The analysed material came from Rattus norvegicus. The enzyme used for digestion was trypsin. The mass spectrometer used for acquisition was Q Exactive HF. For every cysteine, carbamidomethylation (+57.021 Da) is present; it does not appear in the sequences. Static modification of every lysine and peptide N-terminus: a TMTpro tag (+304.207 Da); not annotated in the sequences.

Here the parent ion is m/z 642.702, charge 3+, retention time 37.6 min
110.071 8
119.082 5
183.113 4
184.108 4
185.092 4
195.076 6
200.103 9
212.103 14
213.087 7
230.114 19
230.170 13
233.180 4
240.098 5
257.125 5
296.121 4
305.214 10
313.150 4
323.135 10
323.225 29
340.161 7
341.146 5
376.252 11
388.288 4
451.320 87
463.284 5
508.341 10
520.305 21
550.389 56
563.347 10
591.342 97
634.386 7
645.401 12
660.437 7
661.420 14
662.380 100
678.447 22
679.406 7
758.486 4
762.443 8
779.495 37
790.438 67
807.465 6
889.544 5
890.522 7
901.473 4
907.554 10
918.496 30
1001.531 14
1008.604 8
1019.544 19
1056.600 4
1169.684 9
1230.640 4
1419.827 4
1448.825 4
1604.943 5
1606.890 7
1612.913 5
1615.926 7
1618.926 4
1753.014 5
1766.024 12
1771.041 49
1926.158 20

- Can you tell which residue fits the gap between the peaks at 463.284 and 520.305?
  Gap 57.021: glycine (G), residue mass 57.021.

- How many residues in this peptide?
  Peptide length = 13 residues.

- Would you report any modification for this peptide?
  No.

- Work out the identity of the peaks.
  [(451.320, "y1 +K"), (550.389, "y2 +V"), (678.447, "y3 +Q"), (779.495, "y4 +T"), (907.554, "y5 +Q"), (1008.604, "y6 +T"), (376.252, "b1 +A"), (463.284, "b2 +S"), (520.305, "b3 +G"), (591.342, "b4 +A"), (662.380, "b5 +A"), (790.438, "b6 +Q"), (918.496, "b7 +Q"), (1019.544, "b8 +T"), (660.437, "y3-18"), (661.420, "y3-17"), (889.544, "y5-18"), (890.522, "y5-17"), (901.473, "b7-17"), (1001.531, "b8-18"), (1230.640, "b10-18"), (563.347, "a4"), (634.386, "a5"), (762.443, "a6"), (200.103, "int AQ"), (212.103, "int QT-18"), (230.114, "int QT"), (257.125, "int QQ"), (305.214, "cleaved tag")]

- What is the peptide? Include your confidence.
  ASGAAQQTQTQVK 99%

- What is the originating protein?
  Synergin gamma (Synrg, Q9JKC9), residues 691 to 703.